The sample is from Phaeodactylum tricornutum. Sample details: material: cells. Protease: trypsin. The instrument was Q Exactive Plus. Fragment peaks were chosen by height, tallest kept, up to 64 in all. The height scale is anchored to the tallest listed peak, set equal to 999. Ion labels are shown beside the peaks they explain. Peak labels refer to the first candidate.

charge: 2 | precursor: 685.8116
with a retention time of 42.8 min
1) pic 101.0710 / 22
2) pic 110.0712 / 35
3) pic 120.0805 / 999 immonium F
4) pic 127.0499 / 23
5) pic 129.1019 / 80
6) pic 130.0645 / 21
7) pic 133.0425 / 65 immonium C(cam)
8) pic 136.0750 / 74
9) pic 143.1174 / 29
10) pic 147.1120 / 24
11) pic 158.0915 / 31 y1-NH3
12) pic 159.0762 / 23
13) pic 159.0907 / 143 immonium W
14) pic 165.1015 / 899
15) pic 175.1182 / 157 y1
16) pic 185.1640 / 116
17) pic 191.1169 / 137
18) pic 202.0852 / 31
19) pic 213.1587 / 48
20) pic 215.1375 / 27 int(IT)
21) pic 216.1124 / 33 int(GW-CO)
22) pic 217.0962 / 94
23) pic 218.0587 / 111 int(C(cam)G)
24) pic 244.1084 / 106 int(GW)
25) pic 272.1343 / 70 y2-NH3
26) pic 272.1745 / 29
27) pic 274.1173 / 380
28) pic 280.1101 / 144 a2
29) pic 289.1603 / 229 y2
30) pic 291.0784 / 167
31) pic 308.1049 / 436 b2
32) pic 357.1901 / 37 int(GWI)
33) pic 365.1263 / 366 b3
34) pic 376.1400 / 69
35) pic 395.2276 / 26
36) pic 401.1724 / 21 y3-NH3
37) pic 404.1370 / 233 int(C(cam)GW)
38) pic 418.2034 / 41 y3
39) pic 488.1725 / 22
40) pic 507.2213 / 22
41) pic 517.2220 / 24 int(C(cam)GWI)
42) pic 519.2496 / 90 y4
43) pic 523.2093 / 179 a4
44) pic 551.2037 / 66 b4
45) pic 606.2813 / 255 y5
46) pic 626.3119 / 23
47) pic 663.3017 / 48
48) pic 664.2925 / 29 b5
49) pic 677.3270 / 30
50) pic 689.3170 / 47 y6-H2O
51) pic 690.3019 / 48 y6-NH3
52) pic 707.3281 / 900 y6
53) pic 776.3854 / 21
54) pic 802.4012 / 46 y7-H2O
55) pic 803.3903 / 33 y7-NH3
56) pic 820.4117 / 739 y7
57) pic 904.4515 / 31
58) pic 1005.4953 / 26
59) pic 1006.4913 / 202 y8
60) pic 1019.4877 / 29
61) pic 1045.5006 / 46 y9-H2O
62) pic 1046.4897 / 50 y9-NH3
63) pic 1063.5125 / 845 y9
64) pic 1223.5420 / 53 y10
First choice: FC(cam)GWITSTENR
Estimated confidence: confident, 99%
Mods: carbamidomethylation on C2 | Elemental formula: C59H87N17O19S | Calculated monoisotopic mass: 1369.6085 Da | Explained intensity: 73% | Backbone bonds with an ion: 10 of 10 | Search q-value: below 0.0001 | From protein: Photosystem II protein D1 (psbA, A0T0G9) | Location: 17-27 | Protein's organism: Phaeodactylum tricornutum | Measured neutral mass: 1369.609 Da